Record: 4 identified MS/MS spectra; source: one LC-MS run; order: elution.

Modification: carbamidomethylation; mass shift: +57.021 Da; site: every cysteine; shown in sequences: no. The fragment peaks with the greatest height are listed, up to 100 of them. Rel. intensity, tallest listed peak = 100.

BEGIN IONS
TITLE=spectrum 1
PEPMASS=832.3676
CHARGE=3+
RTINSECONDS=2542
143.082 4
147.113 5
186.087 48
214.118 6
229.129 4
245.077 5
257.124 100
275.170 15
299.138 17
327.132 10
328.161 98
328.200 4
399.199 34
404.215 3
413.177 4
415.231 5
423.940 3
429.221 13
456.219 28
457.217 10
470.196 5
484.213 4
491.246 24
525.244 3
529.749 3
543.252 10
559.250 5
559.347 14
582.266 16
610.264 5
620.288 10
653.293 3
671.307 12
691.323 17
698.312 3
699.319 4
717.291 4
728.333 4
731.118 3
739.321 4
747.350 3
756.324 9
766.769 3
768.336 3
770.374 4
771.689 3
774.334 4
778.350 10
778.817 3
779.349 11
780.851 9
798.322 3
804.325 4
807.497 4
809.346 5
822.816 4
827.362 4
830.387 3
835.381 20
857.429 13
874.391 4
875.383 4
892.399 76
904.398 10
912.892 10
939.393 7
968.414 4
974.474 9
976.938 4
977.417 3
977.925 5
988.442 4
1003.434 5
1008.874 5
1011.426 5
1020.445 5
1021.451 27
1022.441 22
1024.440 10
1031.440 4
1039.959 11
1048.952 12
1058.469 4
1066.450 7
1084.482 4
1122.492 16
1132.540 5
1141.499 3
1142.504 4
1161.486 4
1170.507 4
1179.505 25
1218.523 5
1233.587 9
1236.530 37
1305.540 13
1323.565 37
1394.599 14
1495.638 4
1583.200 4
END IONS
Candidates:
1. [+43.0058]-AAAAAGSGAGTGGGTASGGTEGGSAESEGAK (prob. 0.99)
Chemical formula: C95H155N33O46
Mass error: +0.2 ppm
Fragment assignments:
AA internal: 143.08
y1: 147.11
b2: 186.09
AAA internal: 214.12
a3: 229.13
b3: 257.12
y3: 275.17
b4: 328.16
b5: 399.20
y4: 404.22
b6: 456.22
y5: 491.25
b7-H2O: 525.24
b7: 543.25
b8-H2O: 582.27
y14-NH3^2: 610.26
y6: 620.29
b9-H2O: 653.29
b9: 671.31
y7: 691.32
b10: 728.33
y17-H2O^2: 739.32
y18-NH3^2: 768.34
y8: 778.35
y9: 835.38
y10-H2O: 874.39
y10-NH3: 875.38
y10: 892.40
y22^2: 912.89
y24-NH3^2: 968.41
y24^2: 976.94
y11-H2O: 1003.43
y25-H2O^2: 1011.43
y25^2: 1020.45
y11: 1021.45
y26-H2O^2: 1039.96
y26^2: 1048.95
y27^2: 1084.48
y12: 1122.49
y13-H2O: 1161.49
y13: 1179.51
y14-H2O: 1218.52
y14: 1236.53
y15-H2O: 1305.54
y15: 1323.57
y16: 1394.60
y17: 1495.64

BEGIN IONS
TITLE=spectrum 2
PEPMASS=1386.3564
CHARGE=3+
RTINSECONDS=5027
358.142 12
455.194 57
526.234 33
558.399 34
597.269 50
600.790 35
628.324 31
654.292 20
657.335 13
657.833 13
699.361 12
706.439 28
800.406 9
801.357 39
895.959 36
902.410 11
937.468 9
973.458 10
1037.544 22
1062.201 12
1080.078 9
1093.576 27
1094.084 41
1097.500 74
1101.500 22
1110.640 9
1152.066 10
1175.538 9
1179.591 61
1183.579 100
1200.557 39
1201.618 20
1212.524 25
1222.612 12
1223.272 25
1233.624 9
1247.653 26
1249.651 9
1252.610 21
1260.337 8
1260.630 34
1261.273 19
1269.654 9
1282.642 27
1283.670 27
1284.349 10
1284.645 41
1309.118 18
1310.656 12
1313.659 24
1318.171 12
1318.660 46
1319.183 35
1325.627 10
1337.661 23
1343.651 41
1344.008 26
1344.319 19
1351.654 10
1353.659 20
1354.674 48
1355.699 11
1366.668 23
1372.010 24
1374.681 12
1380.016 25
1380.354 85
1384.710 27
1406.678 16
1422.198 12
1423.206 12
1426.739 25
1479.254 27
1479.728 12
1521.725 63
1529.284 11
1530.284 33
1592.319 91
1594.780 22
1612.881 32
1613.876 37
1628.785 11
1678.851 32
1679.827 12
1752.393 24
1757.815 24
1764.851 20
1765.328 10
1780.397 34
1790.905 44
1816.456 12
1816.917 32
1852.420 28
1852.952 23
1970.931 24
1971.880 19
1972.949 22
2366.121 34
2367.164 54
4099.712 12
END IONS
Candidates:
1. PPMEAAGFTAQVIILNHPGQISAGYAPVLDCHTAHIACK selected as M+1 (prob. 0.90)
Chemical formula: C184H287N51O53S3
Fragment assignments:
PME internal: 358.14
b4: 455.19
b5: 526.23
b6: 597.27
y5: 628.32
b7: 654.29
y6: 699.36
y7: 800.41
b8: 801.36
b17^2: 895.96
b9: 902.41
y8: 937.47
b10: 973.46
b21^2: 1093.58
b21^2 iso1: 1094.08
y9: 1097.50
b11: 1101.50
y22^2: 1183.58
b12: 1200.56
y10: 1212.52
b25^2: 1282.64
y24^2: 1309.12
b13: 1313.66
b26^2: 1318.17
y11: 1325.63
precursor-H2O^3: 1380.02
precursor-NH3^3: 1380.35
y12-H2O: 1406.68
y26^2: 1422.20
b14: 1426.74
y13: 1521.73
b30^2: 1530.28
y29^2: 1592.32
b32^2: 1678.85
b34^2: 1764.85
y33^2: 1780.40
b17: 1790.91
y18: 1970.93
y37-NH3^2: 1972.95
y22: 2366.12

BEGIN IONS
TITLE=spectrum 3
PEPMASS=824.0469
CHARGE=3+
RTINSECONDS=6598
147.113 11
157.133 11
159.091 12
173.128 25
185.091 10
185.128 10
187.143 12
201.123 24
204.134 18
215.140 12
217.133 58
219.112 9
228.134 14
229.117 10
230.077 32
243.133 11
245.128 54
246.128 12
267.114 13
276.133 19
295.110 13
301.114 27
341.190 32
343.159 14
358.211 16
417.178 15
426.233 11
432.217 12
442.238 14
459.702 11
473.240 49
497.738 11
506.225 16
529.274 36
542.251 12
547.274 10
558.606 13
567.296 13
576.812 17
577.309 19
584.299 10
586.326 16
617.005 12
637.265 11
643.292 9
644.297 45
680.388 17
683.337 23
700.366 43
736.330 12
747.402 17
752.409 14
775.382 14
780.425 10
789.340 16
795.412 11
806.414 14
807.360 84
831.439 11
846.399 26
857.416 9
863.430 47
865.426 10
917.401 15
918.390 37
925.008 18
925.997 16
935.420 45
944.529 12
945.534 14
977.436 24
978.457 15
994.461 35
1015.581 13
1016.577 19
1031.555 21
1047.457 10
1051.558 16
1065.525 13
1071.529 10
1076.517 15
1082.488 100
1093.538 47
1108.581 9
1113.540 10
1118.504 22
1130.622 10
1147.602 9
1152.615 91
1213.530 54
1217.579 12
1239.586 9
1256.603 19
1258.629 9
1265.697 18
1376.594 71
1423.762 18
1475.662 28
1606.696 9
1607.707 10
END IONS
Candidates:
1. PFIDLNYMVYMFQYDSTHGK selected as M+1 (prob. 0.90)
Chemical formula: C115H161N25O32S2
Fragment assignments:
y1: 147.11
ID-CO internal: 201.12
y2: 204.13
a2: 217.13
LN internal: 228.13
ID internal: 229.12
b2: 245.13
YM-CO internal: 267.11
FQ internal: 276.13
YM internal: 295.11
y3: 341.19
DLN internal: 343.16
b3: 358.21
y4: 442.24
y8-NH3^2: 459.70
b4: 473.24
DLNY internal: 506.23
y5: 529.27
b5: 586.33
y6: 644.30
b6-NH3: 683.34
b6: 700.37
y7: 807.36
b7-NH3: 846.40
b7: 863.43
y8-H2O: 917.40
y8-NH3: 918.39
y8: 935.42
b8-NH3: 977.44
b8: 994.46
y17-H2O^2: 1047.46
b9-NH3: 1076.52
y9: 1082.49
b9: 1093.54
y10: 1213.53
b10-NH3: 1239.59
b10: 1256.60
y11: 1376.59
y12: 1475.66
y13: 1606.70
y13 iso1: 1607.71

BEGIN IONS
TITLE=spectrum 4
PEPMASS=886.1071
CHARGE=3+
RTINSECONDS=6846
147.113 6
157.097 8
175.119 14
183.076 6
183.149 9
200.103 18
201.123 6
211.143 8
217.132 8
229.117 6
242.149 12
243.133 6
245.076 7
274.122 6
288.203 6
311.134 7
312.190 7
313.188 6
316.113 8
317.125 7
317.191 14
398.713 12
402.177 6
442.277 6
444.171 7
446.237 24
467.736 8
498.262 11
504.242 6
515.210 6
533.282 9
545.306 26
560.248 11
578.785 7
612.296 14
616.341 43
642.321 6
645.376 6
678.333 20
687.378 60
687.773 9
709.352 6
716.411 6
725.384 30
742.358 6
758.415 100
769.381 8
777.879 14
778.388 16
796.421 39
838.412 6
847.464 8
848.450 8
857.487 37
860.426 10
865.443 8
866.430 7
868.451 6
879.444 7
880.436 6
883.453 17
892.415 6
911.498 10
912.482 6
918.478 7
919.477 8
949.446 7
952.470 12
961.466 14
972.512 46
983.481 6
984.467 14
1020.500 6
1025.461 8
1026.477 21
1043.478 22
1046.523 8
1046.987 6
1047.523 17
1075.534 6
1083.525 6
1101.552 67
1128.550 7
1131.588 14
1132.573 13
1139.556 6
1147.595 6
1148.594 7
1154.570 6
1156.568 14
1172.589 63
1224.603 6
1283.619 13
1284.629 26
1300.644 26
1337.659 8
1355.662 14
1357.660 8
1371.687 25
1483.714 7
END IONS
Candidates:
1. PITGENLASCLQAQAEDVAAAVEAAR selected as M+1 (prob. 0.90)
Chemical formula: C110H183N33O41S
Fragment assignments:
y1: 175.12
a2: 183.15
QA internal: 200.10
VE-CO internal: 201.12
b2: 211.14
VE internal: 229.12
LQ internal: 242.15
ED internal: 245.08
CL internal: 274.12
b3: 312.19
LQA internal: 313.19
AED internal: 316.11
y3: 317.19
QAED internal: 444.17
y4: 446.24
b5: 498.26
y5: 545.31
b6: 612.30
y6: 616.34
y13-NH3^2: 642.32
y7: 687.38
b7: 725.38
y8: 758.42
b8: 796.42
y9: 857.49
b9-H2O: 865.44
b9-NH3: 866.43
b9: 883.45
y10: 972.51
b10-H2O: 1025.46
b10: 1043.48
y11: 1101.55
y12-H2O: 1154.57
b11: 1156.57
y12: 1172.59
y13-NH3: 1283.62
b12: 1284.63
y13: 1300.64
b13-H2O: 1337.66
b13: 1355.66
y14: 1371.69
b14: 1483.71

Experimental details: Sample origin: Homo sapiens. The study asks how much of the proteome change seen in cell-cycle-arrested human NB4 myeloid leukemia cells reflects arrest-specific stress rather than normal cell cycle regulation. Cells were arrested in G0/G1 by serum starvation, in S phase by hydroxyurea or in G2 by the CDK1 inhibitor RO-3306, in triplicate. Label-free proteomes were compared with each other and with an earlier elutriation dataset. Experimental condition: strain: NB4; material: cells; medium: RPMI-1640; method: label-free nanoLC-MS/MS, Q Exactive, Top10 HCD. Fragmented using HCD.